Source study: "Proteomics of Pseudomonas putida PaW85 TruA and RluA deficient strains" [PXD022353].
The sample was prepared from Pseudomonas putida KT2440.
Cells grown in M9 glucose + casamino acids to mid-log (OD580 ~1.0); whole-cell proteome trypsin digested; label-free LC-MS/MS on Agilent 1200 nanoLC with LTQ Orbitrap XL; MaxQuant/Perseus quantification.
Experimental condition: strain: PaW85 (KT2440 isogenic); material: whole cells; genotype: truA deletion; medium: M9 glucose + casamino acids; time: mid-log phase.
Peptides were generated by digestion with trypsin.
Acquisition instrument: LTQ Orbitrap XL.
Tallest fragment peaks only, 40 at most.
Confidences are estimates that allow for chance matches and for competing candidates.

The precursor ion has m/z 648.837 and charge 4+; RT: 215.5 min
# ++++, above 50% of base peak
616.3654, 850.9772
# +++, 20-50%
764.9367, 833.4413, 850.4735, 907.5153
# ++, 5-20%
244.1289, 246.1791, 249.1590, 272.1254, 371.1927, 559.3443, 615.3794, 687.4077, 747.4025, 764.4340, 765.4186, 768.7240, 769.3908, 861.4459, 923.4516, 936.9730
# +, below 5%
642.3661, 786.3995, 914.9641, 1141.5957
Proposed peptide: DGVSVAKEIELKDAFENMGAQ(+0.98)LVK
Estimated confidence: high, 85%
Calculated monoisotopic mass: 2591.3153 Da
Protein match: Chaperonin GroEL (groEL, Q88N55)
Protein positions: 52-75
Measured neutral mass: 2591.319 Da
Matched peaks: 244.1289 (a3); 246.1791 (y2); 272.1254 (b3); 371.1927 (internal GAQ(+0.98)L); 559.3443 (y5); 616.3654 (y6); 747.4025 (y7); 786.3995 (b8); 861.4459 (y8); 914.9641 (b17-NH3++); 923.4516 (b17++); 1141.5957 (b11)